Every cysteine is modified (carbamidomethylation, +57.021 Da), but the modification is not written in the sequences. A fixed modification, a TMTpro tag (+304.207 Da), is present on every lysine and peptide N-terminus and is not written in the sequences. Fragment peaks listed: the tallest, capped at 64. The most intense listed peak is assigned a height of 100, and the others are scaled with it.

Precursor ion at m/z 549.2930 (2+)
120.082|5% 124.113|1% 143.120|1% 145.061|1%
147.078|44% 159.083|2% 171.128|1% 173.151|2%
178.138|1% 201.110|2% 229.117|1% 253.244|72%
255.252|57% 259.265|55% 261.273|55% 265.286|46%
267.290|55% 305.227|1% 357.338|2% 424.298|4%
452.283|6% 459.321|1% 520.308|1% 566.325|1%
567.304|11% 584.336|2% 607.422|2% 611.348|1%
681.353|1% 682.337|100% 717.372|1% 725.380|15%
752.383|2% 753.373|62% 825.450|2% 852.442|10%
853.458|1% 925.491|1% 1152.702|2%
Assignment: FDDAVVQ
Reliability: 95%
PTMs: only the fixed ones
Monoisotopic mass: 1096.5725 Da
Matched intensity: 40%
Bonds covered: 6 of 6
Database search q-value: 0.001
Neutral mass: 1096.571 Da
Matched peaks: 120.08 (immonium F); 147.08 (y1); 229.12 (y2-NH3); 452.28 (b1); 567.30 (b2); 682.34 (b3); 725.38 (a4); 753.37 (b4); 852.44 (b5)

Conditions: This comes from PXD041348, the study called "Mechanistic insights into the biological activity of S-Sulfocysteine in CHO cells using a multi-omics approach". Biological source: Cricetulus griseus. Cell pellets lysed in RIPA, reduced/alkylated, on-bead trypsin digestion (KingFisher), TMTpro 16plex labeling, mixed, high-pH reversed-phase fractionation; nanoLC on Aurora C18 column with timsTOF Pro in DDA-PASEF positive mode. Sample details: run type: fraction series; strain: CHO-K1 GS; material: cells; extract: tryptic peptides, high pH reversed-phase fraction; fraction: fraction 1. The proteins had been digested by trypsin. Which instrument? timsTOF Pro.